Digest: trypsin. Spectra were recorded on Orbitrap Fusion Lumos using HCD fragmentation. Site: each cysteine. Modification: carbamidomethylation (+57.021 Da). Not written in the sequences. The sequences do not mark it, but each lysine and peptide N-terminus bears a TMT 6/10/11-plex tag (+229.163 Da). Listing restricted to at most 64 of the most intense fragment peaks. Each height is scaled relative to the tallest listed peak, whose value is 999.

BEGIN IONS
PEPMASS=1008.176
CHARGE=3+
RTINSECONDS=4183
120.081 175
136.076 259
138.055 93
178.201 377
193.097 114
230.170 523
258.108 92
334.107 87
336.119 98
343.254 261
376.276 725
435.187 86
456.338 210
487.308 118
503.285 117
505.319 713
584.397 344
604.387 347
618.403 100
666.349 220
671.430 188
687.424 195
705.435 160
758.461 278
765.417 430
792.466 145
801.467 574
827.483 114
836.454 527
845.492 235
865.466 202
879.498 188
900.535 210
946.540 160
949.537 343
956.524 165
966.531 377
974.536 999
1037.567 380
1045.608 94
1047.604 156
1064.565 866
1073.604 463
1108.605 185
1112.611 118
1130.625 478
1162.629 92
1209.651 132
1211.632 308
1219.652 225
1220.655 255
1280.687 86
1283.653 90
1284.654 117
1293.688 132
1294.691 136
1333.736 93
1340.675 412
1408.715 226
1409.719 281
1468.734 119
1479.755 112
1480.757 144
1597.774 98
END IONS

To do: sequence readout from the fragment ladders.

A neutral mass of 3021.506 Da follows from the precursor at m/z 1008.176 with charge 3+.

With water plus a proton (19.018) as the starting point, the y ladder from the C-terminus reads:
y1 376.276: +357.258 = K(+229.16)
y2 505.319: +129.043 = E
y3 604.387: +99.068 = V
y5 865.466: +261.079 = a gap, perhaps C(+57.02) + T, or M(+15.99) + N
y 1283.653: +418.187 = a gap of unknown composition
Last y ion to MH+: 1738.86 = a gap of unknown composition

From a start of one proton (1.007), the b ions read from the N-terminal end:
b1 343.254: +342.247 = L/I with the terminal +229.16
b2 456.338: +113.084 = L/I
b3 584.397: +128.059 = Q
b4 671.430: +87.033 = S
b5 758.461: +87.031 = S
b6 845.492: +87.031 = S
b7 974.536: +129.044 = E
b8 1073.604: +99.068 = V
b9 1130.625: +57.021 = G
b10 1293.688: +163.063 = Y
b11 1408.715: +115.027 = D
b12 1479.755: +71.040 = A

Given the precursor mass, the b ion at 1479.755 and the y ion at 1283.653 break bonds that are 260.11 apart: a gap, perhaps L/I + M(+15.99), or P + Y

What the steps support is LLQSSSEVGYDA<260.11><418.187><261.079>VEK; they leave the rest open. Leu and Ile weigh the same, so both are written L.

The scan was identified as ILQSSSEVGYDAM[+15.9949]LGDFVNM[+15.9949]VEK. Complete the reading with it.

- M[+15.9949]L: calculated 260.119, observed 260.11
- GDFV: calculated 418.185, observed 418.187
- NM[+15.9949]: calculated 261.078, observed 261.079
Total: 3021.508 Da calculated, 3021.506 Da from the precursor.

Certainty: firm, 99%
Peaks accounted for: 376.28 (y1), 505.32 (y2), 604.39 (y3), 865.47 (y5), 1283.65 (y9), 343.25 (b1), 456.34 (b2), 584.40 (b3), 671.43 (b4), 758.46 (b5), 845.49 (b6), 974.54 (b7), 1073.60 (b8), 1130.63 (b9), 1293.69 (b10), 1408.72 (b11), 1479.76 (b12), 487.31 (y2-H2O), 687.42 (y4-CH4SO), 801.47 (y5-CH4SO), 900.54 (y6-CH4SO), 1047.60 (y7-CH4SO), 1162.63 (y8-CH4SO), 1219.65 (y9-CH4SO), 1597.77 (y12-NH3), 827.48 (b6-H2O), 956.52 (b7-H2O), 1112.61 (b9-H2O), 946.54 (a7), 1045.61 (a8), 334.11 (int DAM[+15.9949]), 336.12 (int GYD), 435.19 (int VGYD), 120.08 (imm F), 136.08 (imm Y), 230.17 (cleaved tag), 1220.66 (y9-CH4SO M+1), 1284.65 (y9 M+1), 1294.69 (b10 M+1), 1409.72 (b11 M+1), 1480.76 (b12 M+1)